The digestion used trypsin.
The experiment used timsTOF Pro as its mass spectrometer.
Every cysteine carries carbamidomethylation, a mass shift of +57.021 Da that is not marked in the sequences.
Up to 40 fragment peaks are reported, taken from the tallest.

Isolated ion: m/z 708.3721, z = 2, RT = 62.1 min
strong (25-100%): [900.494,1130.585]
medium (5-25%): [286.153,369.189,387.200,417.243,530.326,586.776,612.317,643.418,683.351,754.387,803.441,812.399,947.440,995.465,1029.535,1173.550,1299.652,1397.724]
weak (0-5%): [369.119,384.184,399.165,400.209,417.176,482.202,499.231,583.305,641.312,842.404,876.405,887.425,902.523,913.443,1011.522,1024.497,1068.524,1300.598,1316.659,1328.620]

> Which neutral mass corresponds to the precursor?
1414.730 Da = 2 × (m/z − 1.00728).

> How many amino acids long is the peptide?
It has 12 residues.

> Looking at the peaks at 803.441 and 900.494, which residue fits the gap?
gap=97.053; residue=proline (P); residue mass=97.053

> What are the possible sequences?
* VWTEPCLLQAAK (confident, 99%)

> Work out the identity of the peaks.
b2 = 286.15; b3-18 = 369.19; b3 = 387.20; WTE-18 internal = 399.17; WTE internal = 417.18; y4 = 417.24; y5 = 530.33; PCLLQ internal = 612.32; y6 = 643.42; PCLLQA internal = 683.35; y7 = 803.44; y8 = 900.49; y9-18 = 1011.52; y9 = 1029.54; y10 = 1130.59; y11 = 1316.66

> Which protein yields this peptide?
Aminopeptidase B (rnpep, A0A6P6KXN7, Carassius auratus), residues 227 to 238; it is shared, with other genes numbering 19.

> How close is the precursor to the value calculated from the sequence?
Theoretical m/z = 708.3712, thus error = +1.3 ppm.

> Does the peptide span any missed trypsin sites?
No site was missed.

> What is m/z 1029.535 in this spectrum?
At m/z 1029.535: y9, corresponding to the last 9 residues (EPCLLQAAK), charge 1+.